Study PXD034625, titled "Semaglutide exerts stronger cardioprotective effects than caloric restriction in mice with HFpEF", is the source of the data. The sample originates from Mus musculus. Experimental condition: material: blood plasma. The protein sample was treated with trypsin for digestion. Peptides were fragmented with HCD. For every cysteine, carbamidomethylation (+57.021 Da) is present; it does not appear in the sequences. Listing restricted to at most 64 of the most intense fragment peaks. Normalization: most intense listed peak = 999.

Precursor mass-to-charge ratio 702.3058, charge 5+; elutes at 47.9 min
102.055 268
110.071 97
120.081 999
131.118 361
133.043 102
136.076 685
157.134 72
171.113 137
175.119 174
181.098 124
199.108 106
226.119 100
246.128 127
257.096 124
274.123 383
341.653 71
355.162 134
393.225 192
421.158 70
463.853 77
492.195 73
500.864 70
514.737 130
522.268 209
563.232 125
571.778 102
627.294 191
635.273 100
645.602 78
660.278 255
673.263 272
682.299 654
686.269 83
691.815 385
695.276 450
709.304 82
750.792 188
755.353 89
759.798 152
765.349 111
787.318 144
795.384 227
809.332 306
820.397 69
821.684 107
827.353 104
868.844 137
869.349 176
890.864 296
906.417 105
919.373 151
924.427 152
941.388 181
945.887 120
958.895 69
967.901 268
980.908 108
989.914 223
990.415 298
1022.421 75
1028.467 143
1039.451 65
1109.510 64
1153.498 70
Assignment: LCM[Oxidation]AALSHQPQEFPTYVEPTNDEICEAFR and a calcium ion in place of two protons (+37.947 Da), position not fixed by the fragments (strong, 90%)
Neutral mass: 3506.493 Da
Marked peaks: 175.12: y1; 393.23: y3; 522.27: y4; 682.30: y5; 341.65: y5^2; 795.38: y6; 924.43: y7; 1039.45: y8; 1153.50: y9; 759.80: y12^2; 809.33: y13^2; 890.86: y14^2; 941.39: y15^2; 989.91: y16^2; 274.12: b2; 421.16: b3; 492.20: b4; 563.23: b5; 1028.47: b9; 514.74: b9^2; 627.29: b11^2; 691.82: b12^2; 765.35: b13^2; 906.42: y7-H2O; 1022.42: y8-NH3; 750.79: y12-H2O^2; 980.91: y16-H2O^2; 246.13: a2; 171.11: internal-PT-CO; 181.10: internal-PT-H2O; 199.11: internal-PT; 226.12: internal-QP; 355.16: internal-PQE; 102.06: immonium E; 110.07: immonium H; 120.08: immonium F; 133.04: immonium C(cam); 136.08: immonium Y; 990.42: y16^2 iso1